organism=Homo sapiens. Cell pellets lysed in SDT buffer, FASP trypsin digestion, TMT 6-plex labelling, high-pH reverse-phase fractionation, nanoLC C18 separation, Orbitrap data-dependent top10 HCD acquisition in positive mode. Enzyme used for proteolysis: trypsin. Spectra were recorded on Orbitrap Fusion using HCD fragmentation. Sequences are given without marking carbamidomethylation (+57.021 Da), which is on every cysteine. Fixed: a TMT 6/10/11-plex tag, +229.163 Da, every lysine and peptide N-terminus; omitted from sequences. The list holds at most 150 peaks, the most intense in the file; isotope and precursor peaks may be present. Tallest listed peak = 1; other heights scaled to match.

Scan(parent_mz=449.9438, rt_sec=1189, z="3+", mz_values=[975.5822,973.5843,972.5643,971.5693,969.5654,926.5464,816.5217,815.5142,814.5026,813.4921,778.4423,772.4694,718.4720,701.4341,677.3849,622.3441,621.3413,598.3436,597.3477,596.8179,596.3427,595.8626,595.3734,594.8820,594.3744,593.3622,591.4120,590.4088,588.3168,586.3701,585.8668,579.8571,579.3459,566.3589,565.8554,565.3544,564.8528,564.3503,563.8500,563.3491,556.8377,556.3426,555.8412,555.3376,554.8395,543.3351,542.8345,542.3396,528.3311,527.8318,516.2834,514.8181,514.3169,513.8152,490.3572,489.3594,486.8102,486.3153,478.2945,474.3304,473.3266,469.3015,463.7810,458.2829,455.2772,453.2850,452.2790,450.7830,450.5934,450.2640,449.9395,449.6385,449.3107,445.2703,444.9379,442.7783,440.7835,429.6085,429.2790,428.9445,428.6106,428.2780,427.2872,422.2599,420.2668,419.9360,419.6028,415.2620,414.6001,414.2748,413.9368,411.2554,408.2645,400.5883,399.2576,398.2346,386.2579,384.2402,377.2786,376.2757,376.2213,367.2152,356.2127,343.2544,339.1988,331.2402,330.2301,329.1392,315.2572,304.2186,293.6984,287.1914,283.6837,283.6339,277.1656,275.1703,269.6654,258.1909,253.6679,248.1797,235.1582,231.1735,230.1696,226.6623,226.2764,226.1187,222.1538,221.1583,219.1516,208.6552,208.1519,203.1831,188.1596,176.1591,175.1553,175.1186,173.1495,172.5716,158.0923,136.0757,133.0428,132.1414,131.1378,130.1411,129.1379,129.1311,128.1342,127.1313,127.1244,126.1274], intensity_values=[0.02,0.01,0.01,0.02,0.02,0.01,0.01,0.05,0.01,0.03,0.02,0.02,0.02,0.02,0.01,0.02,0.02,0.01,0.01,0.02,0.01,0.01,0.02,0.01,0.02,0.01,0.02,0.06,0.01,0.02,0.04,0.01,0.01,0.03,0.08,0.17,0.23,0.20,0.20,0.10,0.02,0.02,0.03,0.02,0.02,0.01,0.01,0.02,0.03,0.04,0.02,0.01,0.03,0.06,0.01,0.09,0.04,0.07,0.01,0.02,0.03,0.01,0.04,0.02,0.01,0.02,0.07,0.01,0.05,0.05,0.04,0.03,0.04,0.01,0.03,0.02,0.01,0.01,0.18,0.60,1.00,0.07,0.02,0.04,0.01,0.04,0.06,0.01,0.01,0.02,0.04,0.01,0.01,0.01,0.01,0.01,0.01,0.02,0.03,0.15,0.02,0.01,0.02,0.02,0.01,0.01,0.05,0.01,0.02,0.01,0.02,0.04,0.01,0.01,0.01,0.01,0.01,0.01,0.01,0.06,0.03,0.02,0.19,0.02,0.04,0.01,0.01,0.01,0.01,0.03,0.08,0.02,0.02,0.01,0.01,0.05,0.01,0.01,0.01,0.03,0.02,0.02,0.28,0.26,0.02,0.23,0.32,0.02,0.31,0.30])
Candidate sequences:
1. M(ox)RPQTLK - 90%
Modified residues: oxidation on M1
Mass error: -1.0 ppm
Intensity explained: 56%
Cleavages seen: 6 of 6
Protein: Epidermal growth factor receptor kinase substrate 8-like protein 2 (EPS8L2, Q9H6S3)
Location: 180-186
Taxon: Homo sapiens
Residues the ladder does not order: none
Peak assignments:
376.28 → y1
489.36 → y2
590.41 → y3
718.47 → y4
815.51 → y5
408.26 → y5²⁺
486.32 → y6²⁺
287.19 → y3-NH3²⁺
701.43 → y4-NH3
399.26 → y5-H2O²⁺
516.28 → b2-NH3
566.36 → b3-CH4SO
428.61 → precursor-CH4SO³⁺
230.17 → cleaved tag
126.13 → reporter ion
127.12 → reporter ion
127.13 → reporter ion
128.13 → reporter ion
129.13 → reporter ion
129.14 → reporter ion
130.14 → reporter ion
131.14 → reporter ion
132.14 → reporter ion isotope
231.17 → cleaved tag isotope
377.28 → y1 isotope
428.94 → precursor-CH4SO³⁺ isotope
429.28 → precursor-CH4SO³⁺ 2nd isotope
591.41 → y3 isotope
816.52 → y5 isotope